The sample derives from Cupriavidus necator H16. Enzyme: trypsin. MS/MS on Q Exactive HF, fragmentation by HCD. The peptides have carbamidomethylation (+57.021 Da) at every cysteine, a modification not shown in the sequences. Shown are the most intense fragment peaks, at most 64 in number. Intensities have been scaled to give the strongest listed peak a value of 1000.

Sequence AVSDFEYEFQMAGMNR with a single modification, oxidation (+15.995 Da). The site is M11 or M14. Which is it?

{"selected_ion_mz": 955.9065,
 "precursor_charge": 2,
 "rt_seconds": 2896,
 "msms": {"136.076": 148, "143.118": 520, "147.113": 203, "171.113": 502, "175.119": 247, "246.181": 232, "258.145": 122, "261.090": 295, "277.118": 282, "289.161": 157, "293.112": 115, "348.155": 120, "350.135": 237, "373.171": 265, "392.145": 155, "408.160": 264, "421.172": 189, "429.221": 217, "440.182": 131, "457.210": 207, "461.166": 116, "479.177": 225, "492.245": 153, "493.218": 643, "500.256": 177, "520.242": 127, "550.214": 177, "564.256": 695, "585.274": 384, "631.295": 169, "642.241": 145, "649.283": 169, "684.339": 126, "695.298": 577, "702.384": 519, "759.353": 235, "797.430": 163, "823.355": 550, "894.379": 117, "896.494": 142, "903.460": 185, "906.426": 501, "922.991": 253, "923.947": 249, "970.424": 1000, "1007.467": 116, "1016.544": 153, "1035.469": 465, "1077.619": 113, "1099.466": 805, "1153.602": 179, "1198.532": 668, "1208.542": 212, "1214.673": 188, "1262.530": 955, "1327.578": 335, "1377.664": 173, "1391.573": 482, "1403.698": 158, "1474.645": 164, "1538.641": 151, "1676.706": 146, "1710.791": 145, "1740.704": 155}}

Supporting ion data: y4 at 493.218 and y5 at 564.256. Fit: M14, not M11. The site turns out to be M14: AVSDFEYEFQMAGM(ox)NR.

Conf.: confident, 99%
Ions assigned: 136.076 [immonium Y] | 143.118 [a2] | 171.113 [b2] | 175.119 [y1] | 258.145 [b3] | 277.118 [internal FE] | 289.161 [y2] | 293.112 [internal EY] | 350.135 [internal SDF] | 373.171 [b4] | 392.145 [internal DFE] | 429.221 [y4-CH4SO] | 440.182 [internal FEY] | 479.177 [internal SDFE] | 492.245 [a5] | 493.218 [y4] | 500.256 [y5-CH4SO] | 520.242 [b5] | 564.256 [y5] | 631.295 [y6-CH4SO] | 649.283 [b6] | 695.298 [y6] | 759.353 [y7-CH4SO] | 823.355 [y7] | 906.426 [y8-CH4SO] | 970.424 [y8] | 1035.469 [y9-CH4SO] | 1099.466 [y9] | 1198.532 [y10-CH4SO] | 1262.530 [y10] | 1327.578 [y11-CH4SO] | 1391.573 [y11] | 1474.645 [y12-CH4SO] | 1538.641 [y12] | 1676.706 [y14-CH4SO] | 1740.704 [y14]